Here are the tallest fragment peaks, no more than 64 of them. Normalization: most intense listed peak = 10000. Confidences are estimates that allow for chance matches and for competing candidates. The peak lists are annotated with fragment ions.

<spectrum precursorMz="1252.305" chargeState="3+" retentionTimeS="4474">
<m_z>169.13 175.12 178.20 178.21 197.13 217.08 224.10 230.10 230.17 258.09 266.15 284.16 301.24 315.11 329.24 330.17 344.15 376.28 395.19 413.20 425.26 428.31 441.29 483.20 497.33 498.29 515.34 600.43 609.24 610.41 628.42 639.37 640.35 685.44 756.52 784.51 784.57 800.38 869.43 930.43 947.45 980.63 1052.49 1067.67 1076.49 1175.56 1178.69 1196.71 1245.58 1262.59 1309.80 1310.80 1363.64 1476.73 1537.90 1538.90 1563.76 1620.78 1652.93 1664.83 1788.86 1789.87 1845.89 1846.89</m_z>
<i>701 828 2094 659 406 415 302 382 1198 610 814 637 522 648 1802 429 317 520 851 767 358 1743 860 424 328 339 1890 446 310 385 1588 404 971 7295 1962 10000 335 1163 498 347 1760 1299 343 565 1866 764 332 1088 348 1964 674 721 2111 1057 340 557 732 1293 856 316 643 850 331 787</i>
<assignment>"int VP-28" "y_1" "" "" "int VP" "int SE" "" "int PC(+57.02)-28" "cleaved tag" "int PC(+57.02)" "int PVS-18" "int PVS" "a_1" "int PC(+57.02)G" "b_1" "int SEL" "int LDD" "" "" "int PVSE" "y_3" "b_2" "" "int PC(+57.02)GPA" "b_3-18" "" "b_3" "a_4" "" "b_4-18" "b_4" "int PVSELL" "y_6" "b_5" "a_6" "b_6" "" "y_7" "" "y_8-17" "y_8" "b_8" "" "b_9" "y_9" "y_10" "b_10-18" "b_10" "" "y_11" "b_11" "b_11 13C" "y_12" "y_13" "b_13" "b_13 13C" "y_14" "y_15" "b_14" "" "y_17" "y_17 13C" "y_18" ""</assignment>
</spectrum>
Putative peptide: (+229.16)-VVSIGVPVSELLDDPC(+57.02)GPAGSLTSVEFC(+57.02)GGTHLR, 99%
Modifications: a TMT 6/10/11-plex tag on the N-terminus, carbamidomethylation on C16 and carbamidomethylation on C28 | Chemical formula: C160[13C]4H265N42[15N]O53S2 | Share of listed intensity explained: 87% | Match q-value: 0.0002 | Organism: Mus musculus | Neutral mass: 3753.893 Da

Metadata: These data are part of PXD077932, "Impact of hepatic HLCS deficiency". The sample was obtained from Mus musculus. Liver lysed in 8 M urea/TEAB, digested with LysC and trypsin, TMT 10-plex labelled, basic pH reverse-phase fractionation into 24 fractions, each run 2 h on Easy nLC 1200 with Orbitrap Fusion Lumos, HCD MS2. Sample details: run type: fraction series; material: liver; genotype: Hlcs floxed; time: 24 h fasted; tmt mix: eGFP-injected control and iCre-injected Hlcs liver knockout; fraction: 6. The proteins underwent trypsin digestion. Instrument: Orbitrap Fusion Lumos (fragmentation by HCD).